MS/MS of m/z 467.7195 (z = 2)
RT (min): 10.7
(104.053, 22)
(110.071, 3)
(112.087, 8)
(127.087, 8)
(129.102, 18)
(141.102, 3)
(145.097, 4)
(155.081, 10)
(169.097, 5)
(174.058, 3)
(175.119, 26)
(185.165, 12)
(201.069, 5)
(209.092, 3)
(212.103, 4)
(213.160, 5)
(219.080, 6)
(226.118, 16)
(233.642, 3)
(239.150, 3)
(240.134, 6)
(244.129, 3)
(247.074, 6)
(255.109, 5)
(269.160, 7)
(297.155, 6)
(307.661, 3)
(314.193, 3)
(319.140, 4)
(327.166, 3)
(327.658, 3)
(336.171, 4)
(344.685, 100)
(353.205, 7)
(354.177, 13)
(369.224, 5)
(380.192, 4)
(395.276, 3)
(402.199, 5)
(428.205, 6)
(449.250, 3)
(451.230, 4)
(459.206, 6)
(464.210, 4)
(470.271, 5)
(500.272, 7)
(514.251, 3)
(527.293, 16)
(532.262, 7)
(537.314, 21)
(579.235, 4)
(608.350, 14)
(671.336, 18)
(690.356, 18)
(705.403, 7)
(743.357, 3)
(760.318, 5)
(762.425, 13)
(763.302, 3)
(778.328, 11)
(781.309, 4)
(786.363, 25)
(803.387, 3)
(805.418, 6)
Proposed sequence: MDGNWRR - 70%; or something else - 30%
Observed mass: 933.424 Da
What each peak is: 104.053 = Imm-M; 112.087 = Imm-R-17; 175.119 = y1; 219.080 = a2; 247.074 = b2; 307.661 = y4-17^2+; 314.193 = y2-17; 336.171 = y5-17^2+; 344.685 = y5^2+; 402.199 = y6^2+; 459.206 = prec-17^2+; 500.272 = y3-17; 514.251 = int GNWR; 671.336 = y5-17; 760.318 = b6; 786.363 = y6-17; 803.387 = y6

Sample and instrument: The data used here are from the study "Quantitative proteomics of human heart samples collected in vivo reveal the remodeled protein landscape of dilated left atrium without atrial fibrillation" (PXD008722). The sample was obtained from Homo sapiens. Tissue homogenized, TCA precipitated, reduced/alkylated, Lys-C/trypsin in-solution digest, C18 SepPak desalting, high-pH reversed-phase prefractionation into 12 fractions; nano-LC C18 1 h gradient, Q Exactive HF, positive ESI, data-dependent Top12 HCD. Experimental condition: material: right atrium biopsy; clinical group: mitral valve regurgitation; fraction: 1. Digested with trypsin. The method of fragmentation was HCD.